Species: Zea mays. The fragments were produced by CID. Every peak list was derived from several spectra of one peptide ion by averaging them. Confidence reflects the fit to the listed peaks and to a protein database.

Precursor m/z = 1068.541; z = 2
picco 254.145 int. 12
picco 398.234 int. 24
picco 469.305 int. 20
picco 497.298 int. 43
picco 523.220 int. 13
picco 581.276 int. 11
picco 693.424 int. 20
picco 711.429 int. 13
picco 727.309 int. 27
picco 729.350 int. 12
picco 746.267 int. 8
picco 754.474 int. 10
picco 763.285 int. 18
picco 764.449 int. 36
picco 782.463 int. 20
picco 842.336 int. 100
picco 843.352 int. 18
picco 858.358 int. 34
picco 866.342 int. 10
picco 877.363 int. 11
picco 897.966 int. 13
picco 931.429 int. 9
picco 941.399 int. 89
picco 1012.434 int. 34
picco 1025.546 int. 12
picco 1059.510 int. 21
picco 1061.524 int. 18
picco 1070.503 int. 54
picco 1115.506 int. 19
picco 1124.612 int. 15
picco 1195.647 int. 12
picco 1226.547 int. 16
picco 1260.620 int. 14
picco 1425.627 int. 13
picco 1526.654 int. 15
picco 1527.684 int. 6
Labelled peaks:
398.23,b5
469.31,a6
497.30,b6
523.22,y4
693.42,b8-H2O
711.43,b8
727.31,y6
754.47,a9
764.45,b9-H2O
782.46,b9
842.34,y7
843.35,y7 isotope
941.40,y8
1012.43,y9
1025.55,b11
1059.51,prec-H2O^2+
1124.61,b12
1195.65,b13
1425.63,y13
1526.65,y14
Peptide matches:
  GGVALVLTAQDVAVDGFC[Carbamidomethyl]TSR (99%)
Mods: carbamidomethylation on C18
Calculated monoisotopic mass: 2135.0681 Da
Bond coverage: 11 of 20
Order not fixed by the main ion series: G1-L5, Q10-D11, G16-F17, C18-R21